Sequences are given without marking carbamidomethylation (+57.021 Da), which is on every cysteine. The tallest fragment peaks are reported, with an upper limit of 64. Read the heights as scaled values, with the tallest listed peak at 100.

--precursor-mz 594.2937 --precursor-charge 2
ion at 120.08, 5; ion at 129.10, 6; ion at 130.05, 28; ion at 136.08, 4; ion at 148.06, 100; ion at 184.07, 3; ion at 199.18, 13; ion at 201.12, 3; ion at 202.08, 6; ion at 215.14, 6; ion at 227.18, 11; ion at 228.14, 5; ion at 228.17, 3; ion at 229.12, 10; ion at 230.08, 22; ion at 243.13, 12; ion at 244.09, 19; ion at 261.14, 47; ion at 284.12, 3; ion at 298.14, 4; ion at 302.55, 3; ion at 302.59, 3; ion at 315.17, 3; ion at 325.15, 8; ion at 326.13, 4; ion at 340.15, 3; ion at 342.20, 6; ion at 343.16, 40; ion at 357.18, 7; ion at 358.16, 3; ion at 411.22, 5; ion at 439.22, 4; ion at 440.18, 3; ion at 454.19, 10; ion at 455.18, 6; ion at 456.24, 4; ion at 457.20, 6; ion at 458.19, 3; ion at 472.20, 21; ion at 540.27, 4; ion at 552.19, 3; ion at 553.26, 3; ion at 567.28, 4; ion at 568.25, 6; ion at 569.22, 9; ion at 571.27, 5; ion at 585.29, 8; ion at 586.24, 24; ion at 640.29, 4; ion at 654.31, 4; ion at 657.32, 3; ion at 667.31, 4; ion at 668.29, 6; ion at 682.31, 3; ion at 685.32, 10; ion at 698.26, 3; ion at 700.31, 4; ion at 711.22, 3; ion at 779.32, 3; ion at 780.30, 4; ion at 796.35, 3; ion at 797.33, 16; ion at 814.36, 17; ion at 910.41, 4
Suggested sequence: NDINEVELLE
Probability: 0.99
Alternative assignments: nothing close
Modifications: none
Chemical formula: C50H82N12O21
Calculated monoisotopic mass: 1186.5717 Da
Precursor error: +0.9 ppm
Intensity explained: 79%
Backbone bonds with an ion: 8 of 9
Residues whose order the peaks leave open: N1-D2
Peak identities:
| m/z | ion |
|---|---|
| 148.06 | y1 |
| 261.14 | y2 |
| 230.08 | b2 |
| 343.16 | b3 |
| 457.20 | b4 |
| 586.24 | b5 |
| 685.32 | b6 |
| 814.36 | b7 |
| 130.05 | y1-H2O |
| 243.13 | y2-H2O |
| 325.15 | b3-H2O |
| 326.13 | b3-NH3 |
| 440.18 | b4-NH3 |
| 569.22 | b5-NH3 |
| 668.29 | b6-NH3 |
| 796.35 | b7-H2O |
| 797.33 | b7-NH3 |
| 910.41 | b8-NH3 |
| 202.08 | a2 |
| 315.17 | a3 |
| 657.32 | a6 |
| 585.29 | p-H2O^2 |
| 199.18 | internal LL-CO |
| 201.12 | internal DI-CO |
| 227.18 | internal LL |
| 228.14 | internal IN |
| 229.12 | internal DI |
| 244.09 | internal NE |
| 340.15 | internal EVE-H2O |
| 342.20 | internal VEL |
| 357.18 | internal INE |
| 358.16 | internal EVE |
| 472.20 | internal DINE |

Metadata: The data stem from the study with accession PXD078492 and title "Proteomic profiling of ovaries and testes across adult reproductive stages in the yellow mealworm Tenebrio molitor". The material is from Tenebrio molitor. The sample: material: ovary; time: 1 days post-eclosion. Enzymatic digestion was performed using trypsin. The instrument in this experiment was Q Exactive HF; ions were fragmented by HCD.